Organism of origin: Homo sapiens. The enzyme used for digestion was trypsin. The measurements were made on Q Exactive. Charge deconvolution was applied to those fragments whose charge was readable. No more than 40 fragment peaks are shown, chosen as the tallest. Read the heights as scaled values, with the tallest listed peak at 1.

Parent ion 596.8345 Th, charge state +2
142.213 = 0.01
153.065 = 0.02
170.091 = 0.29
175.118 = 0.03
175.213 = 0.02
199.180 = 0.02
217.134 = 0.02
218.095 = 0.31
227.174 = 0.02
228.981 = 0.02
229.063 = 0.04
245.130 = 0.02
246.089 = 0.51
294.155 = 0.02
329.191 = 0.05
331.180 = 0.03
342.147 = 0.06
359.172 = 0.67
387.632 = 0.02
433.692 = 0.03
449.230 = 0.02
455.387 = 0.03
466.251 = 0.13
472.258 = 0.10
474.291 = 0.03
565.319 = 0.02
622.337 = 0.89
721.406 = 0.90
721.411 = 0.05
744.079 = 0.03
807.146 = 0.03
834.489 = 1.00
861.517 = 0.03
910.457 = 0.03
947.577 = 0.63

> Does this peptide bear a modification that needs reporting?
No, nothing to report.

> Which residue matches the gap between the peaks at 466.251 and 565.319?
Peak-to-peak difference 99.068; matches valine (V), residue mass 99.068.

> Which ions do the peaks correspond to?
- y1, 175.118
- y3, 329.191
- y4, 466.251
- y5, 565.319
- y6, 622.337
- y7, 721.411
- y8, 834.489
- y9, 947.577
- y9 2+, 474.291
- b2, 246.089
- b3, 359.172
- b4, 472.258
- y4-NH3, 449.230
- b2-NH3, 229.063
- b3-NH3, 342.147
- a2, 218.095
- a3, 331.180
- internal-LL-CO, 199.180
- internal-ML-CO, 217.134
- internal-LL, 227.174
- internal-ML, 245.130
- internal-GVH, 294.155

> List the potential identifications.
NMLLVGVHGPR
Conf.: firm, 99%
Other possibilities: n/a

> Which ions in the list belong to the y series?
y1, y3, y4, y5, y6, y7, y8 and y9.

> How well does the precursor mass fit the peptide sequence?
Theoretical m/z 596.8346; mass error -0.2 ppm.